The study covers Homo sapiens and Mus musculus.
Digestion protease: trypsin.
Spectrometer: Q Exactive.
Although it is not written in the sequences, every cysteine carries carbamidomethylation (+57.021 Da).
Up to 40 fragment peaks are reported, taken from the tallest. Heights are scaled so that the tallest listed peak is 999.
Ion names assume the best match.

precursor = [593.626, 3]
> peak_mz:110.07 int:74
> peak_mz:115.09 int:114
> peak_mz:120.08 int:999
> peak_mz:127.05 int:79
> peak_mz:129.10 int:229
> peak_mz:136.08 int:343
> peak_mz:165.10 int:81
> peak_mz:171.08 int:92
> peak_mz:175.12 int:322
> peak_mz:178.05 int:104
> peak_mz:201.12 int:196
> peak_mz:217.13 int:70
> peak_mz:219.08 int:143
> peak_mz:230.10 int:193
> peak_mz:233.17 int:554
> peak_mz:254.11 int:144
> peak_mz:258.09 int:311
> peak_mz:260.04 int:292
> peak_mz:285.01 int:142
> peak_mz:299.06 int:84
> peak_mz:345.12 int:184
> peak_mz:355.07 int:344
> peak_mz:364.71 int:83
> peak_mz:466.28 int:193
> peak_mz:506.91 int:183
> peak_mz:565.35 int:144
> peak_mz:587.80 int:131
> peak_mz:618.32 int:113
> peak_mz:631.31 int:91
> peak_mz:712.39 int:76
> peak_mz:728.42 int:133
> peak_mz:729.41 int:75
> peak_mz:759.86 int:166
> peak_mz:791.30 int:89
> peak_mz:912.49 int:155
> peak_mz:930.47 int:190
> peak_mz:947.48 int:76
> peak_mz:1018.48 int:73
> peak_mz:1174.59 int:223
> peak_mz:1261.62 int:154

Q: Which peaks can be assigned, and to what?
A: 120.08 imm. F, 136.08 imm. Y, 175.12 y1, 230.10 int PC-CO, 233.17 a2, 258.09 int PC, 345.12 int PCS, 364.71 y5^2+, 466.28 y3, 506.91 y12^3+, 565.35 y4, 587.80 y9^2+, 631.31 y10^2+, 728.42 y5, 759.86 y12^2+, 930.47 y7, 1174.59 y9, 1261.62 y10

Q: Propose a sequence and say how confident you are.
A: FIPCSPFSDYVYKR - 99%